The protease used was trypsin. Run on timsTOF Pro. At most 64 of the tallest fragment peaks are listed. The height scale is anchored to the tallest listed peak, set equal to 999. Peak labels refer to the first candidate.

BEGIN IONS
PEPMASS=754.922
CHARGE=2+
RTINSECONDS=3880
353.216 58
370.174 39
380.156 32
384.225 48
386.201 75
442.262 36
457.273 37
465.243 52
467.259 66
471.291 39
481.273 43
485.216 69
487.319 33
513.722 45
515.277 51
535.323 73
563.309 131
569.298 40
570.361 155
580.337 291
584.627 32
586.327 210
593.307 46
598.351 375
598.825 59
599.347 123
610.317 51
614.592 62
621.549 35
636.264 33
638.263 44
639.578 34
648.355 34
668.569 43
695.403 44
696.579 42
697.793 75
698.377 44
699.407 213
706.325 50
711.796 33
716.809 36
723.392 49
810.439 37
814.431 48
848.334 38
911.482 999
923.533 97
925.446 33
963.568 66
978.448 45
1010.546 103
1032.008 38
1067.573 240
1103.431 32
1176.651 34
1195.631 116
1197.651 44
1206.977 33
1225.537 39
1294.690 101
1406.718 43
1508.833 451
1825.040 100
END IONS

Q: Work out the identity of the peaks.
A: 586.327 -> y6; 699.407 -> y7 +I; 814.431 -> y8 +D; 911.482 -> y9 +P; 1010.546 -> y10 +V; 1067.573 -> y11 +G; 1195.631 -> y12 +Q; 1294.690 -> y13 +V; 698.377 -> y14^2 +T; 442.262 -> b4; 598.351 -> b6 +GV; 695.403 -> b7 +P; 1176.651 -> b12; 569.298 -> y6-NH3; 481.273 -> b5-H2O; 580.337 -> b6-H2O; 1508.833 -> precursor; 386.201 -> internal TVQG

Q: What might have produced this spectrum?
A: LTVQGVPDIPGVASR [0.99]

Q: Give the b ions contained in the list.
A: b4, b6, b7 and b12.

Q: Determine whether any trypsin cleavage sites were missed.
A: Missed sites: 0.

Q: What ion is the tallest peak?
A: Ion: y9. m/z: 911.482. Corresponds to the last 9 residues (PDIPGVASR), charge 1+.

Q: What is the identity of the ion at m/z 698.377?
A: It is y14^2 at m/z 698.377: the last 14 residues (TVQGVPDIPGVASR), charge 2+.